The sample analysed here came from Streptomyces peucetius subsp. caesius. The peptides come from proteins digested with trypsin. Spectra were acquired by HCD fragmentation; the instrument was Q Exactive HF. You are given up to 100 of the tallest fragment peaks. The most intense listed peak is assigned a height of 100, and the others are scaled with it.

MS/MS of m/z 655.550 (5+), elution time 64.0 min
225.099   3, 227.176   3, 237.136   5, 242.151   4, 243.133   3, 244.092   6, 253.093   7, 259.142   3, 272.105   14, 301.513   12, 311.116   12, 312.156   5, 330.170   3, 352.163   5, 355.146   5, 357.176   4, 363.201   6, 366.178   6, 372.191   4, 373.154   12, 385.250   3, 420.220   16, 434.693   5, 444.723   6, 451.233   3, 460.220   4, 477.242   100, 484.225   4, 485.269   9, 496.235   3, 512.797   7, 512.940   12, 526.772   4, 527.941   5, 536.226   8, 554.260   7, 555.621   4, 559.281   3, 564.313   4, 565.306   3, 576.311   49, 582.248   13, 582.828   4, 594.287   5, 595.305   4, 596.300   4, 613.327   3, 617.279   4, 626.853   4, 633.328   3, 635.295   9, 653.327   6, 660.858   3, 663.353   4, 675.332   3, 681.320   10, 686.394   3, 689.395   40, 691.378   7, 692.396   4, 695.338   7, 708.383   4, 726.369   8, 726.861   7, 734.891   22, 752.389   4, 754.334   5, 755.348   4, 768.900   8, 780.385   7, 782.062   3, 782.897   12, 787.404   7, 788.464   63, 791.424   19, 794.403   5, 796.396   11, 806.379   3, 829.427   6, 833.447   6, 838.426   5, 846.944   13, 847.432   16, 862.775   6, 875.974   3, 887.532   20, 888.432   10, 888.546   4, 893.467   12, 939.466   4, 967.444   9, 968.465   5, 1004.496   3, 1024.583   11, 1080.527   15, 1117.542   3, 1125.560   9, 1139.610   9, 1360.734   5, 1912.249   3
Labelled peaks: 225.099 -> int DH-CO, 237.136 -> int HV, 242.151 -> int IQ, 243.133 -> int EI, 244.092 -> int DAG, 253.093 -> int DH, 259.142 -> y2-NH3, 272.105 -> b2, 352.163 -> int DHV, 355.146 -> b3-H2O, 357.176 -> int DAGI, 363.201 -> y3, 366.178 -> int IDH, 372.191 -> int KDAG, 373.154 -> b3, 420.220 -> y4, 434.693 -> b7++, 451.233 -> int DHVV, 460.220 -> y5-NH3, 477.242 -> y5, 484.225 -> b8++, 512.797 -> y10++, 559.281 -> y6-NH3, 576.311 -> y6, 596.300 -> b10-NH3++, 617.279 -> b5, 626.853 -> y12++, 653.327 -> b11-H2O++, 689.395 -> y7, 691.378 -> y13++, 708.383 -> int PFHNVI, 726.369 -> b13++, 734.891 -> y14++, 754.334 -> b6, 782.897 -> b14++, 788.464 -> y8, 791.424 -> y15++, 796.396 -> b21+++, 829.427 -> b22+++, 838.426 -> b15-NH3++, 846.944 -> b15++, 887.532 -> y9, 967.444 -> b8, 1024.583 -> y10, 1080.527 -> b9, 1125.560 -> b20++, 1139.610 -> y11
Candidate peptides:
1. C[Pyro-carbamidomethyl]KTPFHNVIKDAGIQLSEIDHVVLVGGSTR (75%)
Observed mass: 3272.714 Da